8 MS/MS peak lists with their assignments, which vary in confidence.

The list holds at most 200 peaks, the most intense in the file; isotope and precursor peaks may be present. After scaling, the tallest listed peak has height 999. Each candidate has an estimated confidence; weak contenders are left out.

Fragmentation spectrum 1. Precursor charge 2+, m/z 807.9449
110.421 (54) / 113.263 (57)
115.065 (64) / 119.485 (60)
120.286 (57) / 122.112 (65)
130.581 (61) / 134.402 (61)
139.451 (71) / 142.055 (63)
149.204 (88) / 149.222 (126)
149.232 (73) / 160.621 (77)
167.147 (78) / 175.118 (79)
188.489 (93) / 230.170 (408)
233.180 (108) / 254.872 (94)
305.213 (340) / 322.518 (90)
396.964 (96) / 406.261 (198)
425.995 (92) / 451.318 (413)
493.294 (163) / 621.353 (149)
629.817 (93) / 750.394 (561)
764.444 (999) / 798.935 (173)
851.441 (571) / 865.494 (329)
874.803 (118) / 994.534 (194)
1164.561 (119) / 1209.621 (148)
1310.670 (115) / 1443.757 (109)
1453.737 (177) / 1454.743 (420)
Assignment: [TMTpro]-TSQETPSEK[TMTpro]
Posterior probability: 0.99
Protein's organism: Mus musculus
Observed mass: 1613.875 Da
Termini: one end was not made by the enzyme
Fragment annotation:
| m/z | ion |
|---|---|
| 305.213 | cleaved tag |
| 406.261 | b1 |
| 451.318 | y1 |
| 493.294 | b2 |
| 621.353 | b3 |
| 750.394 | b4 |
| 764.444 | y4 |
| 798.935 | prec-H2O 2+ |
| 851.441 | b5 |
| 865.494 | y5 |
| 994.534 | y6 |
| 1164.561 | b8 |
| 1209.621 | y8 |

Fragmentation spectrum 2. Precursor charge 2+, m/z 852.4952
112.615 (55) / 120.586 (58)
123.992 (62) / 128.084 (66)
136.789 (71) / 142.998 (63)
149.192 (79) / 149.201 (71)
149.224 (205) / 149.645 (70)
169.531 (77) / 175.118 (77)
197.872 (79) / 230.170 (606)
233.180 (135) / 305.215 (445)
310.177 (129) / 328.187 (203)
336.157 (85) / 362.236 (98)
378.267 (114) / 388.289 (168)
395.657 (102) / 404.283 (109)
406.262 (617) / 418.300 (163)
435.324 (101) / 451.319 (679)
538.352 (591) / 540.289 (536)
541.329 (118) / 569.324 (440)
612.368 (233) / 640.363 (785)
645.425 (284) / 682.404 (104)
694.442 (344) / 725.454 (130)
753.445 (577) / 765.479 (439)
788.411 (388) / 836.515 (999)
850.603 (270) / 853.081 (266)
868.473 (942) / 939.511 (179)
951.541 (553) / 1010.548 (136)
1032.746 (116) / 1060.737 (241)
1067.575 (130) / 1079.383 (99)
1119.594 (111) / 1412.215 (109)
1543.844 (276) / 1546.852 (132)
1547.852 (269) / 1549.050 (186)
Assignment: [TMTpro]-TYALN[Deamidated]AAGVSK[TMTpro]
Posterior probability: 0.99
Protein's organism: Mus musculus
Observed mass: 1702.976 Da
Fragment annotation:
| m/z | ion |
|---|---|
| 305.215 | cleaved tag |
| 378.267 | a1 |
| 406.262 | b1 |
| 451.319 | y1 |
| 538.352 | y2 |
| 541.329 | a2 |
| 569.324 | b2 |
| 612.368 | a3 |
| 640.363 | b3 |
| 694.442 | y4 |
| 725.454 | a4 |
| 753.445 | b4 |
| 765.479 | y5 |
| 836.515 | y6 |
| 868.473 | b5 |
| 939.511 | b6 |
| 951.541 | y7 |
| 1010.548 | b7 |
| 1067.575 | b8 |

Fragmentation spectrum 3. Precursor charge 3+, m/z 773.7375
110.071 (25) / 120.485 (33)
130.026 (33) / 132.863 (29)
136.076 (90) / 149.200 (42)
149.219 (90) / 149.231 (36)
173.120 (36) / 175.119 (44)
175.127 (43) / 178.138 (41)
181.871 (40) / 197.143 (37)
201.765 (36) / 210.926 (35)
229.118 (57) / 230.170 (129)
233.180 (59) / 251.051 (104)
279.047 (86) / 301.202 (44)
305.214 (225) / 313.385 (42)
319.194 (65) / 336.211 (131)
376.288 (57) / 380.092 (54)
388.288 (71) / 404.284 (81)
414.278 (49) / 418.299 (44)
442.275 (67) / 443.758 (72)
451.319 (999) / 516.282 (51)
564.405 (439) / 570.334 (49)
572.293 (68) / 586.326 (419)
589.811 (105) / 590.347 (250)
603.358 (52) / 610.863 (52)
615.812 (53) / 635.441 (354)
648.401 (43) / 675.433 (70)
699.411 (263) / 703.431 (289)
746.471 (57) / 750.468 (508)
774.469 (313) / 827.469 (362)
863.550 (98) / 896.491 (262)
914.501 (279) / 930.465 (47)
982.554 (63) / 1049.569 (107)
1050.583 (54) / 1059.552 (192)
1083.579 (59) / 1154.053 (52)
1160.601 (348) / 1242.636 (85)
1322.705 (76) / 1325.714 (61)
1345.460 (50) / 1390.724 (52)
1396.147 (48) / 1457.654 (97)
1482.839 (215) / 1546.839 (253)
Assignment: [+304.2071]-H[+15.9949]QIQSYTC[+45.9877]EIDALK[+304.2071]
Posterior probability: 0.25
Not ruled out: something else (confidence 0.75)
Observed mass: 2318.191 Da
Fragment annotation:
| m/z | ion |
|---|---|
| 110.071 | Imm-H |
| 136.076 | Imm-Y |
| 229.118 | int(ID) |
| 251.051 | int(TC[+45.9877]) |
| 279.047 | int(C[+45.9877]E) |
| 305.214 | cleaved tag |
| 380.092 | int(TC[+45.9877]E) |
| 451.319 | y1 |
| 564.405 | y2 |
| 586.326 | b2 |
| 589.811 | b7 2+ |
| 635.441 | y3 |
| 699.411 | b3 |
| 750.468 | y4 |
| 827.469 | b4 |
| 863.550 | y5 |
| 896.491 | b5-H2O |
| 914.501 | b5 |
| 1059.552 | b6-H2O |
| 1160.601 | b7-H2O |
| 1242.636 | y8 |

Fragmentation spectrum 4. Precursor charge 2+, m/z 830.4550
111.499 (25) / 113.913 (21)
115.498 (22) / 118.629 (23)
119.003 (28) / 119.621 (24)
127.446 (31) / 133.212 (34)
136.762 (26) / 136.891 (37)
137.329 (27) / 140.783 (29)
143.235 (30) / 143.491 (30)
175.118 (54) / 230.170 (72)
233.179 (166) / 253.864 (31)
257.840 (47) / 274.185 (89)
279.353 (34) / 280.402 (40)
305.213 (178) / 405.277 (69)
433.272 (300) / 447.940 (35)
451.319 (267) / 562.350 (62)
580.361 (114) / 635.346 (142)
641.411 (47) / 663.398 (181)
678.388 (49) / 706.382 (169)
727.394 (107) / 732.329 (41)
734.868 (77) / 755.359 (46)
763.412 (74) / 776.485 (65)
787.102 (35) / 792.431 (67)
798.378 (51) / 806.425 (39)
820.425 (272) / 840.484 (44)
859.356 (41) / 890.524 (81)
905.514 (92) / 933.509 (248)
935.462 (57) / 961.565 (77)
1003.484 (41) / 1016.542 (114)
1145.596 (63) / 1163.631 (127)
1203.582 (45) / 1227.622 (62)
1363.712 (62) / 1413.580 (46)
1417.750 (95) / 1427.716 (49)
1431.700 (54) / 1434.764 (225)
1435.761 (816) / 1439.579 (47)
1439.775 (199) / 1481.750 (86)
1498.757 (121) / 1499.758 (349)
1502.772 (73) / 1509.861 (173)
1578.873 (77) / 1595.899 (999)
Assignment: [TMTpro]-QW[Oxidation]ANLM[Oxidation]EK[TMTpro]
Posterior probability: 0.90
Protein's organism: Mus musculus
Observed mass: 1658.895 Da
Fragment annotation:
| m/z | ion |
|---|---|
| 305.213 | cleaved tag |
| 405.277 | a1 |
| 433.272 | b1 |
| 451.319 | y1 |
| 562.350 | y2-H2O |
| 580.361 | y2 |
| 635.346 | b2 |
| 663.398 | y3-CH4SO |
| 678.388 | a3 |
| 706.382 | b3 |
| 727.394 | y3 |
| 776.485 | y4-CH4SO |
| 792.431 | a4 |
| 820.425 | b4 |
| 840.484 | y4 |
| 890.524 | y5-CH4SO |
| 905.514 | a5 |
| 933.509 | b5 |
| 961.565 | y6-CH4SO |
| 1016.542 | b6-CH4SO |
| 1163.631 | y7-CH4SO |
| 1227.622 | y7 |

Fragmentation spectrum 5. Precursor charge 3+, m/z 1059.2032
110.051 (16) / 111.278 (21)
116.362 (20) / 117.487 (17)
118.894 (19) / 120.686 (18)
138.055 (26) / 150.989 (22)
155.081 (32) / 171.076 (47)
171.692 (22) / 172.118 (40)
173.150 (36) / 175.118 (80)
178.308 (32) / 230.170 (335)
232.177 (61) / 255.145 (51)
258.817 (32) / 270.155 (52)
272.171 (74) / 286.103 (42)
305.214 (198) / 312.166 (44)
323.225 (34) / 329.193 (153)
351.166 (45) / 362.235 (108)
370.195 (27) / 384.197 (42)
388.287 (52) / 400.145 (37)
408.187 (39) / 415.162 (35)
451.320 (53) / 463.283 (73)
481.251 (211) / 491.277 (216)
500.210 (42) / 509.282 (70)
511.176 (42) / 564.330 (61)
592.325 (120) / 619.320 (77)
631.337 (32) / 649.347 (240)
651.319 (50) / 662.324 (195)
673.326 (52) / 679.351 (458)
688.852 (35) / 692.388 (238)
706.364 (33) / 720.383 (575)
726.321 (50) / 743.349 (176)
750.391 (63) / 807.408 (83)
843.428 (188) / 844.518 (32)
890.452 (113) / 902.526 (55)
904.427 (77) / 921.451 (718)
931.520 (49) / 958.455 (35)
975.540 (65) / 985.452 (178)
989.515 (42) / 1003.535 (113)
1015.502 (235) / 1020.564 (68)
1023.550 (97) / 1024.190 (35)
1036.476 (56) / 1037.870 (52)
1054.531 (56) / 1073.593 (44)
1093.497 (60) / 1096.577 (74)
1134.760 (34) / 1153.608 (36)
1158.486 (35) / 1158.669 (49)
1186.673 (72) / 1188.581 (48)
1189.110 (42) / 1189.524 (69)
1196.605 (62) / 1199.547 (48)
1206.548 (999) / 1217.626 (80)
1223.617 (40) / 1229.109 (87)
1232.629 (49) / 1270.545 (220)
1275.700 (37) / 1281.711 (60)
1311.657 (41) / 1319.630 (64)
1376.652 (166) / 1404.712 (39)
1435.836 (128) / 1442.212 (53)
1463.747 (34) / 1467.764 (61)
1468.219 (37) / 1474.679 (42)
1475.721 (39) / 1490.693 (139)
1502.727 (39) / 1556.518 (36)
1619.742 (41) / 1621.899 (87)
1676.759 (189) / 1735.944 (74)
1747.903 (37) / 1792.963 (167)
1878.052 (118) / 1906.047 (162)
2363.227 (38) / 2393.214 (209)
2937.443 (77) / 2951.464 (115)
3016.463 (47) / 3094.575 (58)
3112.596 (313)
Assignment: [TMTpro]-GETGAP[Oxidation]GLK[TMTpro]GENGLP[Oxidation]GDNGAP[Oxidation]GPM[Oxidation]GPR
Posterior probability: 0.50
Not ruled out: [TMTpro]-GETGAP[Oxidation]GLK[TMTpro]GENGLP[Oxidation]GDNGAP[Oxidation]GP[Oxidation]MGPR (confidence 0.20); something else (confidence 0.30)
Observed mass: 3174.588 Da
Fragment annotation (best match):
| m/z | ion |
|---|---|
| 175.118 | y1 |
| 255.145 | y2-NH3 |
| 272.171 | y2 |
| 286.103 | int(P[Oxidation]GD) |
| 305.214 | cleaved tag |
| 312.166 | y3-NH3 |
| 329.193 | y3 |
| 362.235 | b1 |
| 400.145 | int(P[Oxidation]GDN) |
| 415.162 | int(P[Oxidation]GPM[Oxidation]) |
| 463.283 | a2 |
| 491.277 | b2 |
| 509.282 | y5-CH4SO |
| 564.330 | a3 |
| 592.325 | b3 |
| 631.337 | b4-H2O |
| 649.347 | b4 |
| 679.351 | y7-CH4SO |
| 692.388 | a5 |
| 720.383 | b5 |
| 726.321 | y7-NH3 |
| 743.349 | y7 |
| 750.391 | y8-CH4SO |
| 807.408 | y9-CH4SO |
| 890.452 | b7 |
| 902.526 | int(P[Oxidation]GLK[TMTpro]GE) |
| 921.451 | y10-CH4SO |
| 975.540 | a8 |
| 985.452 | y10 |
| 1003.535 | b8 |
| 1036.476 | y11-CH4SO |
| 1037.870 | prec-CH4SO 3+ |
| 1093.497 | y12-CH4SO |
| 1206.548 | y13-CH4SO |
| 1270.545 | y13 |
| 1319.630 | y14-CH4SO |
| 1376.652 | y15-CH4SO |
| 1435.836 | b9 |
| 1490.693 | y16-CH4SO |
| 1619.742 | y17-CH4SO |
| 1621.899 | b11 |
| 1676.759 | y18-CH4SO |
| 1735.944 | b12 |
| 1792.963 | b13 |
| 1878.052 | a14 |
| 1906.047 | b14 |

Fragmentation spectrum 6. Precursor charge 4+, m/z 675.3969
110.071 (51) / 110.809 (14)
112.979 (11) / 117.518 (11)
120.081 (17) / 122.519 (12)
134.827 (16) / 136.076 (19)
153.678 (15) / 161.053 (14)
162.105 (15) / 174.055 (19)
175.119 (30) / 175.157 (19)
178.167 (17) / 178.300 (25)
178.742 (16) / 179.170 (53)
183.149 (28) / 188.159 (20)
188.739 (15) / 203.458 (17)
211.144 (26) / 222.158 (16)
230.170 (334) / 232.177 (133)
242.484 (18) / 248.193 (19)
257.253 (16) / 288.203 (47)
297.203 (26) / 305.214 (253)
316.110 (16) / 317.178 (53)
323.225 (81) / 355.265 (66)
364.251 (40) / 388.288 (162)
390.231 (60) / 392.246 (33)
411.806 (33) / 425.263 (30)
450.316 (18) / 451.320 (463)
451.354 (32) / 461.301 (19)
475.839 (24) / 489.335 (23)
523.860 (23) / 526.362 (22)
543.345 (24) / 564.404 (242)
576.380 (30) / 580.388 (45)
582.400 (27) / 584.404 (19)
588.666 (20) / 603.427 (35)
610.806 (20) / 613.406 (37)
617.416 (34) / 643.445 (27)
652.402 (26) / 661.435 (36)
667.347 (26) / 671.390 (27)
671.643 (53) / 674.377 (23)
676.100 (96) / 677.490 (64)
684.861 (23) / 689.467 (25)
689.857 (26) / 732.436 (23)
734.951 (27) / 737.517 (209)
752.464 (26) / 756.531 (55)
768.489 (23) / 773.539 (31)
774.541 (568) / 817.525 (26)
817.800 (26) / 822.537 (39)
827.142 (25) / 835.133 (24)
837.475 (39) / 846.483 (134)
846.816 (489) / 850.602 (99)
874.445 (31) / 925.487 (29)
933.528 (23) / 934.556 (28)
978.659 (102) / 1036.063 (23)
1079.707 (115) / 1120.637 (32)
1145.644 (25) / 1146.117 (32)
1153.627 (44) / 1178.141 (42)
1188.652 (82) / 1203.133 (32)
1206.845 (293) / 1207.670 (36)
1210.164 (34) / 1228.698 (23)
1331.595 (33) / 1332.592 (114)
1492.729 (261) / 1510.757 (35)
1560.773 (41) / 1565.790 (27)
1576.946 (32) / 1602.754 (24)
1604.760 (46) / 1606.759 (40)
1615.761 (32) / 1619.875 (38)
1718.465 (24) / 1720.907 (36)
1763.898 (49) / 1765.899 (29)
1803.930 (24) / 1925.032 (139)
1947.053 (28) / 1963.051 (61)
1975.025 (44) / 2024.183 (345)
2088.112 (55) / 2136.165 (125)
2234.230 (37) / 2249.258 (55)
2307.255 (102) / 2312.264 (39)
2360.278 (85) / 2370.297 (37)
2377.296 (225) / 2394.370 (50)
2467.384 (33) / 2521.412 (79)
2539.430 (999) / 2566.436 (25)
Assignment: [+304.2071]-K[+304.2071]LQTC[+45.9877]C[+45.9877]DK[+304.2071]PLLK[+304.2071]
Posterior probability: 0.90
Protein's organism: Mus musculus
Observed mass: 2697.558 Da
Fragment annotation:
| m/z | ion |
|---|---|
| 305.214 | cleaved tag |
| 451.320 | y1 |
| 564.404 | y2 |
| 643.445 | int(K[+304.2071]PL) |
| 661.435 | y6 2+ |
| 677.490 | y3 |
| 737.517 | b1 |
| 756.531 | y4-H2O |
| 774.541 | y4 |
| 850.602 | b2 |
| 978.659 | b3 |
| 1079.707 | b4 |
| 1206.845 | y5 |
| 1228.698 | b5 |
| 1492.729 | b7 |
| 1619.875 | y8 |
| 1720.907 | y9 |
| 1925.032 | b8 |

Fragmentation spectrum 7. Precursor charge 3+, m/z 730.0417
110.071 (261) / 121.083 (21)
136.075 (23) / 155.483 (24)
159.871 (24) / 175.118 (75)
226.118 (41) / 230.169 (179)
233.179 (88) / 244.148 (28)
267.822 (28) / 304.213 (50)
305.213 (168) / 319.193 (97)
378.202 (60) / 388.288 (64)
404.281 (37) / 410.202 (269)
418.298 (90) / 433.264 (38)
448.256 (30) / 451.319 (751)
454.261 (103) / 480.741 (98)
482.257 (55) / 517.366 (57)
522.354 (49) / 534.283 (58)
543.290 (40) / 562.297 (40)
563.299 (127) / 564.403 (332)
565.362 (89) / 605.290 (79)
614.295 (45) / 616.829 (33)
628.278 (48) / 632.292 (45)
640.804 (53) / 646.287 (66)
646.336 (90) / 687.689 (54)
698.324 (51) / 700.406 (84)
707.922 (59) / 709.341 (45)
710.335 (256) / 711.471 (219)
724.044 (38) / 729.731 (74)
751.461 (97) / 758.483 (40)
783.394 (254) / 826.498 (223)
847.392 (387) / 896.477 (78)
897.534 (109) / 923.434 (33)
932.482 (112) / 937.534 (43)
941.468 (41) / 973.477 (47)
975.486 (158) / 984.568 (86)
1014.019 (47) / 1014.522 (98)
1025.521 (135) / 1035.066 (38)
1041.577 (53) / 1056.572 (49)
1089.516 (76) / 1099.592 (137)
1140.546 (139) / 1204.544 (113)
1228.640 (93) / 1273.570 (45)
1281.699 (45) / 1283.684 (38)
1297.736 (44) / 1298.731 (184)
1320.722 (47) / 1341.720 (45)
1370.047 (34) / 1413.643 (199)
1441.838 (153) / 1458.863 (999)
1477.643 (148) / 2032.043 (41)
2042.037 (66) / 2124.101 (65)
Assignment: [TMTpro]-EEM[Oxidation]HLEDSAN[Deamidated]FIK[TMTpro]
Posterior probability: 0.99
Protein's organism: Mus musculus
Observed mass: 2187.103 Da
Fragment annotation:
| m/z | ion |
|---|---|
| 110.071 | Imm-H |
| 305.213 | cleaved tag |
| 451.319 | y1 |
| 480.741 | b5 2+ |
| 563.299 | b2 |
| 564.403 | y2 |
| 646.287 | b8 2+ |
| 646.336 | b3-CH4SO |
| 710.335 | b3 |
| 711.471 | y3 |
| 783.394 | b4-CH4SO |
| 826.498 | y4 |
| 847.392 | b4 |
| 896.477 | b5-CH4SO |
| 897.534 | y5 |
| 984.568 | y6 |
| 1025.521 | b6-CH4SO |
| 1089.516 | b6 |
| 1099.592 | y7 |
| 1140.546 | b7-CH4SO |
| 1204.544 | b7 |
| 1228.640 | y8 |
| 1273.570 | b8-H2O |
| 1341.720 | y9 |
| 1413.643 | b10-CH4SO |
| 1477.643 | b10 |

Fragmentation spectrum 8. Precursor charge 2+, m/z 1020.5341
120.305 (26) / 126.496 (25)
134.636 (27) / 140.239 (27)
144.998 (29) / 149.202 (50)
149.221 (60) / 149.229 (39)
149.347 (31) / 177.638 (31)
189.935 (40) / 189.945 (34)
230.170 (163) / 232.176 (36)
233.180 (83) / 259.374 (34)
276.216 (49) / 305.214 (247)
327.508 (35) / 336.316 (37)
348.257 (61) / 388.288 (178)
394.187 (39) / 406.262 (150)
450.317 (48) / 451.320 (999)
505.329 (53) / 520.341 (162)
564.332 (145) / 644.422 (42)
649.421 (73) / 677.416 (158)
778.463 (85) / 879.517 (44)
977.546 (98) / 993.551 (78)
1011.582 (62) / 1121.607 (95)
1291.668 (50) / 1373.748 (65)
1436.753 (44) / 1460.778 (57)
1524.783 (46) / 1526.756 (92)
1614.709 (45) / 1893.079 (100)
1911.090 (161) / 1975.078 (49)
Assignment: [+304.2071]-TGTLTTNQMSVC[+45.9877]K[+304.2071] via the M+2 peak
Posterior probability: 0.70
Not ruled out: something else (confidence 0.30)
Observed mass: 2039.054 Da (M+2 peak)
Fragment annotation:
| m/z | ion |
|---|---|
| 305.214 | cleaved tag |
| 406.262 | b1 |
| 451.320 | y1 |
| 564.332 | b3 |
| 649.421 | a4 |
| 677.416 | b4 |
| 778.463 | b5 |
| 879.517 | b6 |
| 993.551 | b7 |
| 1121.607 | b8 |

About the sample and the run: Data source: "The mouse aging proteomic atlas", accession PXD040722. The origin of the sample is Mus musculus. Proteins were subjected to digestion with trypsin. Acquired on Orbitrap Fusion Lumos.